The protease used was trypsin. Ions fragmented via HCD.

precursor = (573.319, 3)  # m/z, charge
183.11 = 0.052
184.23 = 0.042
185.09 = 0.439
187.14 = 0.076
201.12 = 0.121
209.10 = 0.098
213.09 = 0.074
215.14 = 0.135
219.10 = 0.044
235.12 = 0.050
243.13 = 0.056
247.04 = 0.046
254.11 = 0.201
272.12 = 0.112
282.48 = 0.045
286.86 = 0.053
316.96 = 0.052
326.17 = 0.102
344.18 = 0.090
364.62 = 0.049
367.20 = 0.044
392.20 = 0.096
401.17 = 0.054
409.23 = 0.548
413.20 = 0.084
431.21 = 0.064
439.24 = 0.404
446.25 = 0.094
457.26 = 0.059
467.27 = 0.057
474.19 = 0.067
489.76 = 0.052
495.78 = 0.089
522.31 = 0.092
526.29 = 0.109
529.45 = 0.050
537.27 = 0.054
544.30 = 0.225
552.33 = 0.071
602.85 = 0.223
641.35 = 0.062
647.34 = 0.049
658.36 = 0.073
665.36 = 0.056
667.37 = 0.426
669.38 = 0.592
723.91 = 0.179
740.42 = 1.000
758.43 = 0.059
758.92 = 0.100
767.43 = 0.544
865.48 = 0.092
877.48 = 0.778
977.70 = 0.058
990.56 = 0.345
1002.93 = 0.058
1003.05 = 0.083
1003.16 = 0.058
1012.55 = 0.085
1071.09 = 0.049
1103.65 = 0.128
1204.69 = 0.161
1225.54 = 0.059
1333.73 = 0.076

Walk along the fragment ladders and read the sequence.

The neutral mass is 1716.935 Da for the 3+ precursor at m/z 573.319.

Here is the y series, read from the C-terminus and starting from water plus a proton (19.018):
y ion 409.23: +390.21 = an open gap
y ion 522.31: +113.08 = L/I
y ion 669.38: +147.07 = F
y ion 740.42: +71.04 = A
y ion 877.48: +137.06 = H
y ion 990.56: +113.08 = L/I
y ion 1103.65: +113.09 = L/I
y ion 1204.69: +101.04 = T
y ion 1333.73: +129.04 = E
From the last y ion to the intact peptide (MH+): 384.21 = an open gap

Series: b; read from: N-terminus; start: a proton (1.007):
b2 185.09: +184.08 = tentatively P + S, order unknown
b3 272.12: +87.03 = S

Given the precursor mass, the b ion at 272.12 and the y ion at 1333.73 break bonds that are 113.10 apart: L/I

Reading, N- to C-terminus: <gap 184.08>SLETLLHAFL<gap 390.21> (unresolved stretches are given as masses). Leu and Ile weigh the same, so both are written L.

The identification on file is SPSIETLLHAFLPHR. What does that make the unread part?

184.08 Da is SP, whose residues add up to 184.085.
390.21 Da is PHR, whose residues add up to 390.213.
Whole peptide: calculated 1716.931 Da, measured 1716.935.

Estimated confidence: near certain, 99%
Identified fragments: 183.11 [int SI-H2O]; 185.09 [b2]; 187.14 [int TL-CO]; 201.12 [int SI]; 209.10 [int HA]; 215.14 [int TL]; 235.12 [int PH]; 243.13 [int IE]; 254.11 [b3-H2O]; 272.12 [b3]; 326.17 [int IET-H2O]; 344.18 [int IET]; 367.20 [b4-H2O]; 392.20 [y3-NH3]; 409.23 [y3]; 431.21 [int SIET]; 439.24 [y7^2]; 457.26 [int IETL]; 489.76 [b9^2]; 495.78 [y8^2]; 522.31 [y4]; 544.30 [y14^3]; 552.33 [y9^2]; 602.85 [y10^2]; 641.35 [int PSIETL]; 658.36 [y11-H2O^2]; 667.37 [y11^2]; 669.38 [y5]; 723.91 [y12^2]; 740.42 [y6]; 758.43 [y13-H2O^2]; 758.92 [y13-H2O^2+i]; 767.43 [y13^2]; 877.48 [y7]; 990.56 [y8]; 1103.65 [y9]; 1204.69 [y10]; 1333.73 [y11]